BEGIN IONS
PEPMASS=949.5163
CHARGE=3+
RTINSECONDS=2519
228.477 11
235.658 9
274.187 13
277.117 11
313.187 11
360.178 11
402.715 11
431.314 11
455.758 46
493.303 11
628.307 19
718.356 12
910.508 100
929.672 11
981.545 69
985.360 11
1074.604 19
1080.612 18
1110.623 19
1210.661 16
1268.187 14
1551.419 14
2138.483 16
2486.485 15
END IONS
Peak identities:
910.508: y8
981.545: y9
455.758: y8++
1074.604: y20++
628.307: b6
1080.612: y10
274.187: y2
313.187: b4
Ranking:
* AAVAWEAGKPLSIETIEVAPPQKGEVR: very likely
Chemical formula: C128H208N34O39
Precursor error: -2.4 ppm
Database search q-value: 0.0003
Measured neutral mass: 2845.527 Da
Residues whose order the peaks leave open: A1-A4, W5-E6, G8-E17, P20-E25, V26-R27

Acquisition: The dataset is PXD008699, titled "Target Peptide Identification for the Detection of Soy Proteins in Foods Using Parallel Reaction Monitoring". The sample analysed here came from Glycine max. The sample: material: seed (soy ingredient); extract: Tris-HCl urea DTT PVPP buffer, tryptic digest. The protein sample was treated with trypsin for digestion. Data were collected with HCD fragmentation on Q Exactive.